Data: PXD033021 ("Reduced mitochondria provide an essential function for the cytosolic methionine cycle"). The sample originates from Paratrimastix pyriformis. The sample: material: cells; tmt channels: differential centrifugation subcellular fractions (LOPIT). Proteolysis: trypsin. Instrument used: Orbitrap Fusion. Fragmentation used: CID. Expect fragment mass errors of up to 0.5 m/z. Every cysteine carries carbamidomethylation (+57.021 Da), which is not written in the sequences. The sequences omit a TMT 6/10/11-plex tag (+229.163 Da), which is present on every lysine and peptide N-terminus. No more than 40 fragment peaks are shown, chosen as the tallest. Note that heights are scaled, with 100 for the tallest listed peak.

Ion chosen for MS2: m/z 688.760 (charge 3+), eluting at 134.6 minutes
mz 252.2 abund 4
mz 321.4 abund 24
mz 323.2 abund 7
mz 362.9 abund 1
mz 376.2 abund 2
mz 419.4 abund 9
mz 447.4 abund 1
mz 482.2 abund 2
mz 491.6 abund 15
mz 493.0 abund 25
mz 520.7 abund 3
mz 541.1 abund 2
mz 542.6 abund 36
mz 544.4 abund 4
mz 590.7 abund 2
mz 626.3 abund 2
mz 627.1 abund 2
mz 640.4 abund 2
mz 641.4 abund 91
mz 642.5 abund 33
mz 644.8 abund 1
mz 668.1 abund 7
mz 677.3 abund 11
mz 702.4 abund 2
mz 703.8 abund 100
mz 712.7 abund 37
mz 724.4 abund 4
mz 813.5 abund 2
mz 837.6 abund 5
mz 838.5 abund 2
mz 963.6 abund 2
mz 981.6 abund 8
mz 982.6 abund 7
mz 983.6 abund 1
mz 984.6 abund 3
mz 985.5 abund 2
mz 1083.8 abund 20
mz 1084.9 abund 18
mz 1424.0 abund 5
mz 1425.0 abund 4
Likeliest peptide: NLPAVIFVPATAPPAK
Confidence: 0.99
Elemental formula: C93[13C]8H164N20[15N]2O23 | Calculated mass: 2063.2549 Da | Intensity explained: 89% | Bond coverage: 9 of 15 | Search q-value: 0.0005 | Source protein: Threonine synthase (PAPYR_2661, A0ABQ8UNS8) | Species: Paratrimastix pyriformis | Measured neutral mass: 2063.258 Da | Residues whose order the peaks leave open: N1-V5, P9-A10, A15-K16
Matched peaks:
ion	m/z
y2	447.4
y3	544.4
y4	641.4
y4++	321.4
y6	813.5
y8	981.6
y8++	491.6
y9++	541.1
b5	724.4
b6	837.6
b6++	419.4
b7	984.6
b7++	493.0
b8	1083.8
b8++	542.6
b10++	626.3
b11++	677.3
b12	1424.0
b12++	712.7
y8-H2O++	482.2
b11-H2O++	668.1
b12-H2O++	703.8
y4 M+1	642.5
b6 M+1	838.5
b7 M+1	985.5
b12 M+1	1425.0